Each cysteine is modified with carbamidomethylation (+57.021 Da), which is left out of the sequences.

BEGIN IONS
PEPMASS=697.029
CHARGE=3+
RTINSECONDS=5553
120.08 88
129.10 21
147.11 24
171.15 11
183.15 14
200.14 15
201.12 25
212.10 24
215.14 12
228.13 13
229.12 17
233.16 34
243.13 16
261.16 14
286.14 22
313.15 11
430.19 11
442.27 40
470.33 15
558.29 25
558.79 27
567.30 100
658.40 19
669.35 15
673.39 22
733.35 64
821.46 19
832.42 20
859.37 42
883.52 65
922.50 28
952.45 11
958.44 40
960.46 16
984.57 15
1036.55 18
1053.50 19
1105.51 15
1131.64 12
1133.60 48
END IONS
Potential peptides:
- MNVRDNEVFTPIDLINAK, probability 90%
Chemical formula: C91H149N25O29S
Calculated monoisotopic mass: 2088.0674 Da
Cleavages seen: 7 of 17
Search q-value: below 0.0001
Order not shown by the fragments: M1-N2, V3-E7, P11-I12, D13-A17
Fragment annotation:
m/z 120.08: F immonium
m/z 129.10: y1-H2O+
m/z 147.11: y1+
m/z 200.14: y2-H2O+
m/z 201.12: y2-NH3+
m/z 430.19: b7++
m/z 442.27: y8++
m/z 673.39: y6+
m/z 859.37: b7+
m/z 883.52: y8+
m/z 922.50: y16++
m/z 958.44: b8+
m/z 984.57: y9+
m/z 1105.51: b9+
m/z 1131.64: y10+
Apparently also in the isolation window: LFPNTYGMPLIK, charge 2, m/z 697.38; its peaks: b2+ 261.16, y4+ 470.33, y6+ 658.40, y7+ 821.46, y9+ 1036.55, y10+ 1133.60

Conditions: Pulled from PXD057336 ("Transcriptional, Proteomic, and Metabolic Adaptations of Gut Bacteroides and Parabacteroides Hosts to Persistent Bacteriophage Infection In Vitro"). The peptides result from digestion with trypsin. Setup: Orbitrap Exploris 480, HCD.